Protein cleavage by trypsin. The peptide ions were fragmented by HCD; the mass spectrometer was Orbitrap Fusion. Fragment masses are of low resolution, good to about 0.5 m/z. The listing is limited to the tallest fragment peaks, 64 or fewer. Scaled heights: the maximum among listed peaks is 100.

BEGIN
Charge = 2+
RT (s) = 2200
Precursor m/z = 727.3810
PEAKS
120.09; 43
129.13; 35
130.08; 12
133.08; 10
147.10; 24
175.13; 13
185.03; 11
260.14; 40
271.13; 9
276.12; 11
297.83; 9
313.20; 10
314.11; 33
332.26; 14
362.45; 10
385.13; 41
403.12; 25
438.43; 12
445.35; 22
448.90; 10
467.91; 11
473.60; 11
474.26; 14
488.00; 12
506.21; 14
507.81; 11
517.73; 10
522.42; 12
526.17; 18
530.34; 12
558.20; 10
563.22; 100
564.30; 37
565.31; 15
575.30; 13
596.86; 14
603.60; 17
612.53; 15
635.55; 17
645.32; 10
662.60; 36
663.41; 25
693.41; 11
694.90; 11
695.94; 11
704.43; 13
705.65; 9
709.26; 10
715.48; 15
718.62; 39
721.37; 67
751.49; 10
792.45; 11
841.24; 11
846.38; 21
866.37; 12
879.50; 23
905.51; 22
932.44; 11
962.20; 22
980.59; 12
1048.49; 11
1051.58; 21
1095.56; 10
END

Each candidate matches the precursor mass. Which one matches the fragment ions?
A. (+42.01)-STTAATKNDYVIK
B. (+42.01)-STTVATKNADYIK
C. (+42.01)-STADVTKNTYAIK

Select A ((+42.01)-STTAATKNDYVIK).

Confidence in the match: high
Ions assigned: 147.10 y1 | 260.14 y2 | 522.42 y4 | 751.49 y6 | 879.50 y7 | 980.59 y8 | 1051.58 y9 | 612.53 y11(2+) | 332.26 b3 | 403.12 b4 | 474.26 b5 | 575.30 b6 | 932.44 b9 | 1095.56 b10 | 129.13 y1-H2O | 314.11 b3-H2O | 385.13 b4-H2O | 718.62 precursor-H2O(2+)